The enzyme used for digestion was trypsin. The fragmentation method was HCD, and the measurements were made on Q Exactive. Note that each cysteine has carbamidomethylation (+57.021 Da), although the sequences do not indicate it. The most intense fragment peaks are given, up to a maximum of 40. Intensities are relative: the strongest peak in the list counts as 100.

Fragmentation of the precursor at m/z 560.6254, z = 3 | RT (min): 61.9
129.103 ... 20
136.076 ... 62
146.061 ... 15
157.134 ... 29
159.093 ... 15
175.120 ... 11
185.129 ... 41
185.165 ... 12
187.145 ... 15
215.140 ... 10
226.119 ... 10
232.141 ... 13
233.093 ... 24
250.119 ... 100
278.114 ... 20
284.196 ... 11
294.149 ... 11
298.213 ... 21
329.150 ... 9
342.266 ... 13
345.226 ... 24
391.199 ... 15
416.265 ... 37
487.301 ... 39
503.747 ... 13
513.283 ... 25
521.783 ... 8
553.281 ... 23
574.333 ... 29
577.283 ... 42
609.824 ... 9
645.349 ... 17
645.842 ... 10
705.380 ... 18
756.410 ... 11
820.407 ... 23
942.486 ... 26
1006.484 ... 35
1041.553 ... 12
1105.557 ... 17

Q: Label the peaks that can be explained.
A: 129.103 [y1-H2O], 136.076 [imm(Y)], 157.134 [internal LA-CO], 159.093 [imm(W)], 185.129 [internal LA], 250.119 [a2], 278.114 [b2], 284.196 [internal AIV], 294.149 [y2], 298.213 [internal LAI], 391.199 [b3], 503.747 [y7^2], 513.283 [y4-CH4SO], 553.281 [y8^2], 577.283 [y4], 609.824 [y9^2], 705.380 [y5], 756.410 [y6-CH4SO], 820.407 [y6], 942.486 [y7-CH4SO], 1006.484 [y7], 1041.553 [y8-CH4SO], 1105.557 [y8]

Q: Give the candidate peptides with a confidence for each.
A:
* NYLAIVWDKPWM[Oxidation]K (99%)

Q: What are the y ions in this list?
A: y2, y4, y5, y6, y7, y8 and y9.

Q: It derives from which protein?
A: Cysteine proteinase inhibitor 5 (CYS5, Q41916, Arabidopsis thaliana), residues 94 to 106; number of other genes with the same peptide: 3.